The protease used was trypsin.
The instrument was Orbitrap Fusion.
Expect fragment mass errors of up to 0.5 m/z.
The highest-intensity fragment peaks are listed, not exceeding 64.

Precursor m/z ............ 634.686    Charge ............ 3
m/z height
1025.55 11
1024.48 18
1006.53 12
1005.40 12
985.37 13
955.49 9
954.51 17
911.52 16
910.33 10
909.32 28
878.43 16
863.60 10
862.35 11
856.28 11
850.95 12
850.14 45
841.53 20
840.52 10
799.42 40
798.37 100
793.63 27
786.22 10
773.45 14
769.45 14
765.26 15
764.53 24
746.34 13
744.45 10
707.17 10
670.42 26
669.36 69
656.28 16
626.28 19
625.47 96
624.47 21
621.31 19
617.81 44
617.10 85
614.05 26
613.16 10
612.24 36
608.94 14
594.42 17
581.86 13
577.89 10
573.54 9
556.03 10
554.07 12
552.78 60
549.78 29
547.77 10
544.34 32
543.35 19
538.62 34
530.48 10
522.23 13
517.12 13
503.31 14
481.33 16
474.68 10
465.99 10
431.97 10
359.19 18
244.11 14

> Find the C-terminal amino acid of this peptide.
Lysine, written K.

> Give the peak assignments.
798.37 → y8
617.10 → b13^2
669.36 → y7
552.78 → b12^2
850.14 → b18^2
799.42 → y8 iso1
612.24 → y6
793.63 → b17^2
670.42 → y7 iso1
621.31 → b6
954.51 → y10
878.43 → b19^2
503.31 → b11^2
1005.40 → b11
474.68 → b10^2
613.16 → y6 iso1
955.49 → y10 iso1

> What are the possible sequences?
APTHTIAANAGVEGPVVIGK, confident

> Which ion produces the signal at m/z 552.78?
You are looking at b12^2 at m/z 552.78, which corresponds to the first 12 residues (APTHTIAANAGV), charge 2+.